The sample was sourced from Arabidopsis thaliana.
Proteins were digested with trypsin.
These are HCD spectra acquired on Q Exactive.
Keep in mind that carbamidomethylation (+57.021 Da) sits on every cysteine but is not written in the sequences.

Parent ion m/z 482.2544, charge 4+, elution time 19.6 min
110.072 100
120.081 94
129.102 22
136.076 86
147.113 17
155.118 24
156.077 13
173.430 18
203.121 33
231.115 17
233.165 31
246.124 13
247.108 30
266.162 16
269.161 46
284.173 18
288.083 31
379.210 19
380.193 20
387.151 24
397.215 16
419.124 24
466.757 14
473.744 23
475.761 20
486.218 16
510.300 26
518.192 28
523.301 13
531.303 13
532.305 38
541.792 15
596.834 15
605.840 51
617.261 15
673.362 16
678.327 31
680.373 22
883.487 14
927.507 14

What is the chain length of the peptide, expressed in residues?
17 residues long.

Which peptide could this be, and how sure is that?
1. VMDGDVVFINRPPTTHK (prob. 99%)

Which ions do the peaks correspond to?
imm(H) at 110.072; imm(F) at 120.081; y1-H2O at 129.102; y1 at 147.113; a2 at 203.121; b2 at 231.115; y2-H2O at 266.162; y2 at 284.173; internal DGD at 288.083; internal DGDV at 387.151; internal MDGD at 419.124; y8-H2O^2+ at 466.757; y8^2+ at 475.761; b5 at 518.192; y9-H2O^2+ at 523.301; internal FINR at 531.303; y9^2+ at 532.305; y10-H2O^2+ at 596.834; y10^2+ at 605.840; b6 at 617.261; y6 at 680.373